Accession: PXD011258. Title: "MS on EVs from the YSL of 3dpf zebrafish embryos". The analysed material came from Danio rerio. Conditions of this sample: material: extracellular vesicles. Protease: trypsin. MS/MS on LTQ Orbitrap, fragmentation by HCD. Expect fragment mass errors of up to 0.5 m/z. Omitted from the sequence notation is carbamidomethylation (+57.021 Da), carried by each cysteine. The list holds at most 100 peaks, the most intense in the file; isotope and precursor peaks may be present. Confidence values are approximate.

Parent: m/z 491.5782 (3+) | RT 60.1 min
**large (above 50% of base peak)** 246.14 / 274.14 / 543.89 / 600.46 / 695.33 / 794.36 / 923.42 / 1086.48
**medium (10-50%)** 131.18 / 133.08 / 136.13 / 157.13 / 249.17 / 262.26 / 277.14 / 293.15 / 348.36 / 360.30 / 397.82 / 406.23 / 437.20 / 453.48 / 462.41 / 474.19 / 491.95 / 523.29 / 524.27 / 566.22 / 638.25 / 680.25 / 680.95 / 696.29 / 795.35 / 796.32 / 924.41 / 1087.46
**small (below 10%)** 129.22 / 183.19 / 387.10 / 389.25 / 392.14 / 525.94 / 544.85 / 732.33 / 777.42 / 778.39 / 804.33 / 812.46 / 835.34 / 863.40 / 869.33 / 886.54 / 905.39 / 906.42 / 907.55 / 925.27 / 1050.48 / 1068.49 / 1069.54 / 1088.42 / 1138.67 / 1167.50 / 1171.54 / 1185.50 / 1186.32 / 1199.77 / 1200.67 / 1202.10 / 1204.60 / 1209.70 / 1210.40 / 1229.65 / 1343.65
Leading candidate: ICLYEVGDYKGR
Reliability: very strong
Modified residues: only the fixed ones
Calculated mass: 1471.7129 Da
Error: -0.1 ppm
Bonds covered: 9 of 11
Protein match: Beta-crystallin B1 (crybb1l1, E7F8M1)
Organism: Danio rerio
Neutral mass: 1471.713 Da
Order not shown by the fragments: K10-R12
Annotated peaks: y3 360.30; y4 523.29; y4^2 262.26; y5 638.25; y6 695.33; y6^2 348.36; y7 794.36; y7^2 397.82; y8 923.42; y8^2 462.41; y9 1086.48; y9^2 543.89; y10^2 600.46; y11^2 680.25; b2 274.14; b3 387.10; b6 778.39; b7 835.34; y1-H2O 157.13; y7-NH3 777.42; y8-H2O 905.39; a2 246.14; imm. Y 136.13; y4+i 524.27; y6+i 696.29; y7+i 795.35; y8+i 924.41; y9+i 1087.46